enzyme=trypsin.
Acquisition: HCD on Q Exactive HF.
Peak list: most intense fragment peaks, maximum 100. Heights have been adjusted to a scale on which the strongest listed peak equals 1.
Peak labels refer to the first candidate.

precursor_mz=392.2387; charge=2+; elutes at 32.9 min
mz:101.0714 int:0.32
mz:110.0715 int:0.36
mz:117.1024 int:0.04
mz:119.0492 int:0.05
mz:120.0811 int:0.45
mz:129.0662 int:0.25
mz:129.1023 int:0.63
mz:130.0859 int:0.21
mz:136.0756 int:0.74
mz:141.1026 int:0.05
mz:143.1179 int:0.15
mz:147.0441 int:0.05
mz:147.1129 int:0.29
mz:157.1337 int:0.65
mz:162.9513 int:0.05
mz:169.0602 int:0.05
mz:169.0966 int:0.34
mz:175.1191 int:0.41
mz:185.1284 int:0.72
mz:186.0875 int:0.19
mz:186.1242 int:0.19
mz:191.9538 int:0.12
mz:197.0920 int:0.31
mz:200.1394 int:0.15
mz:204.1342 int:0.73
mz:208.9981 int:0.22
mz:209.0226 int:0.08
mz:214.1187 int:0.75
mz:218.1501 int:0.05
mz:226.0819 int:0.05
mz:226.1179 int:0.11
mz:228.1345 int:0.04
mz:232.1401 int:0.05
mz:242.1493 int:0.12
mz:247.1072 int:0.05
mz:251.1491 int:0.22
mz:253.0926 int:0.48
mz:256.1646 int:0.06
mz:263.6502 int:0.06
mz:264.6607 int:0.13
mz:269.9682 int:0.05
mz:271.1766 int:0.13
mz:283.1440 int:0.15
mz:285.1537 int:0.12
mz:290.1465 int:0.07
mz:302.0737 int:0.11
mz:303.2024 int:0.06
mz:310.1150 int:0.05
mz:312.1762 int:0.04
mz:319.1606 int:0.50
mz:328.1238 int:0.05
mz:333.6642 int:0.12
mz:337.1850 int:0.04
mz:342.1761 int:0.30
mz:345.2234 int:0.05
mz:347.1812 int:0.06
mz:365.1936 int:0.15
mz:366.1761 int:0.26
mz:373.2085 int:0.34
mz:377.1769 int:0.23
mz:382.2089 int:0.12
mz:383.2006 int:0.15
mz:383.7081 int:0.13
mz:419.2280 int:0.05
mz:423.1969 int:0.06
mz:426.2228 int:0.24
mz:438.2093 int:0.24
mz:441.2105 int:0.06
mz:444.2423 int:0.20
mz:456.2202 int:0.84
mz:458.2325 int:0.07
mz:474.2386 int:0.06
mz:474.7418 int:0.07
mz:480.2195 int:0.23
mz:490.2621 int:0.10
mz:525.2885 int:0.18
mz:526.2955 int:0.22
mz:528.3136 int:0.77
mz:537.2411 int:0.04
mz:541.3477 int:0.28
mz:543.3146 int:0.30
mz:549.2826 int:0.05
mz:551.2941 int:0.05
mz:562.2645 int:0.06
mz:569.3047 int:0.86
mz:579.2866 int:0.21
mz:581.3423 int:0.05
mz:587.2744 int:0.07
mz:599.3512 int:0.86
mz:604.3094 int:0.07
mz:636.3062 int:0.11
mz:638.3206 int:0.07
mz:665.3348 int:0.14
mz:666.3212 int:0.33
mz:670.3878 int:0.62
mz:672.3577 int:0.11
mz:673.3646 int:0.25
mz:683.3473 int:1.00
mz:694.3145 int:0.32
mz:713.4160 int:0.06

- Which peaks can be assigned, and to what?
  {"147.1129": "y1 +K", "303.2024": "y3 +GV", "528.3136": "y5 +PQ", "264.6607": "y5^2+", "599.3512": "y6 +A", "670.3878": "y7 +A", "185.1284": "b2 +LA", "256.1646": "b3 +A", "129.1023": "y1-18", "130.0859": "y1-17", "157.1337": "a2", "101.0714": "Imm-Q"}

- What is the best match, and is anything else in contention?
  LAAPQGVK
ID confidence: 95%
Probable co-eluting peptide: AGIVAPEK, 2+, precursor 392.73. Ions: b2 129.0662, b3 242.1493, y3 373.2085, y4 444.2423, y5 543.3146, y7 713.4160